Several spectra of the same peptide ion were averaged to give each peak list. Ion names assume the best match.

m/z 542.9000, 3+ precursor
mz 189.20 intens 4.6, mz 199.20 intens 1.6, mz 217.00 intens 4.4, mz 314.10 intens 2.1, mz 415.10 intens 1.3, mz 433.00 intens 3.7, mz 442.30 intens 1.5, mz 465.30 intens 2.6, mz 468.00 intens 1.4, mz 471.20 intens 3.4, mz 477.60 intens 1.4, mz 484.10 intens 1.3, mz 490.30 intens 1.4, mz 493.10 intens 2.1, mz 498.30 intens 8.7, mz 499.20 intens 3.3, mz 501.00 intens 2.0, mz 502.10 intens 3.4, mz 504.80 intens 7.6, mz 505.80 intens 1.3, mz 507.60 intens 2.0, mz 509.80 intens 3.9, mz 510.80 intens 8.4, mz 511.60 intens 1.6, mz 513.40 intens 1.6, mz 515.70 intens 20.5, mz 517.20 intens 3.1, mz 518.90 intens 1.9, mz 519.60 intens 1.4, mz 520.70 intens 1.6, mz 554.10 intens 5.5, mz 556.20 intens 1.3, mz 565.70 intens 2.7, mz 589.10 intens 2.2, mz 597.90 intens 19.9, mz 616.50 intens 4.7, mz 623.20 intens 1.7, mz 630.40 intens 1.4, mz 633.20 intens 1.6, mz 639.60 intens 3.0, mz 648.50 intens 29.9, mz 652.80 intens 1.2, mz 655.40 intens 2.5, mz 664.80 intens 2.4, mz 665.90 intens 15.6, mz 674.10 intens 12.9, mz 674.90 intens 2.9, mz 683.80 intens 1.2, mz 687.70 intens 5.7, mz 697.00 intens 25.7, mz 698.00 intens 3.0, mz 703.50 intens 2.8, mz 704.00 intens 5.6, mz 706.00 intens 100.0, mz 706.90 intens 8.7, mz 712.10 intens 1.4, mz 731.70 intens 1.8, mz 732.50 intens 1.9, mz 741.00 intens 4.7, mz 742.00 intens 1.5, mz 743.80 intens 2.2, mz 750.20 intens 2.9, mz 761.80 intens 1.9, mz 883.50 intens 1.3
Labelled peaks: y4 at 498.30, y8++ at 510.80, y9++ at 554.10, y10++ at 597.90, y11++ at 648.50, y12++ at 706.00, b2 at 217.00, b4 at 433.00, b13++ at 741.00, y12-H2O++ at 697.00, b3-H2O at 314.10, y4 isotope at 499.20
Proposed peptide: DTDTSSHM[+15.9949]THFGFK (99%)
Modifications: oxidation on M8
Calculated mass: 1625.6780 Da
Intensity explained: 56%
Order not shown by the fragments: D1-T2, H7-H10, F11-F13

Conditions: Sample from Schizosaccharomyces pombe. Method used for fragmentation: CID. The fragment scans are low resolution (about ±0.5 m/z).